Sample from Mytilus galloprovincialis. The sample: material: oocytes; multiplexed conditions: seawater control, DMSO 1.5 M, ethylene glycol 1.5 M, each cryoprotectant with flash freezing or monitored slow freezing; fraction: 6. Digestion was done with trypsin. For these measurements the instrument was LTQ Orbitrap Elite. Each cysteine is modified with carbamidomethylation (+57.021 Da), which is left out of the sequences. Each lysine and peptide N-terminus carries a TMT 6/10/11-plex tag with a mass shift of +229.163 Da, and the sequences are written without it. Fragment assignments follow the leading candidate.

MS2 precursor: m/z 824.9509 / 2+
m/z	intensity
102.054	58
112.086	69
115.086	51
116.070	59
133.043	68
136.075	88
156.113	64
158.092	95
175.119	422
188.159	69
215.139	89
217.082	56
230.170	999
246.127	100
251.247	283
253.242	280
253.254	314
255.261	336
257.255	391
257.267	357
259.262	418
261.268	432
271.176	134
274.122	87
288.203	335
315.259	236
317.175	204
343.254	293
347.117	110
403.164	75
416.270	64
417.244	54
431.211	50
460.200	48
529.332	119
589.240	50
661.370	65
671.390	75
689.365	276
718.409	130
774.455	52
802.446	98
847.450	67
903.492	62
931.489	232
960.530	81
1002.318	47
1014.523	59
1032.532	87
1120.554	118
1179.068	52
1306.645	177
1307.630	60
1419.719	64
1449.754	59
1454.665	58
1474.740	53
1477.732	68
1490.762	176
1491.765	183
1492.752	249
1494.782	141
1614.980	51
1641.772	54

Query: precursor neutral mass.
With 1.00728 as the proton mass, (m/z − 1.00728) × 2 = 1647.887 Da.

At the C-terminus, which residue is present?
Arginine, R.

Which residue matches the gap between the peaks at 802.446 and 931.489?
The gap comes to 129.043. The residue that fits is glutamate (E), residue mass 129.043.

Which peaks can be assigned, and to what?
175.119 y1 +R; 288.203 y2 +L; 417.244 y3 +E; 718.409 y6 +TLS; 847.450 y7 +E; 960.530 y8 +L; 1120.554 y9 +C; 1306.645 y10 +W; 343.254 b1 +L; 529.332 b2 +W; 689.365 b3 +C; 802.446 b4 +L; 931.489 b5 +E; 1032.532 b6 +T; 158.092 y1-NH3; 271.176 y2-NH3; 1014.523 b6-H2O; 315.259 a1; 661.370 a3; 774.455 a4; 903.492 a5; 403.164 internal CLE; 431.211 internal ETLS; 460.200 internal WCL; 589.240 internal WCLE; 102.054 immonium E; 112.086 immonium R-NH3; 133.043 immonium C(cam); 230.170 cleaved tag

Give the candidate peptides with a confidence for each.
#1 LWCLETLSELR, high, 99%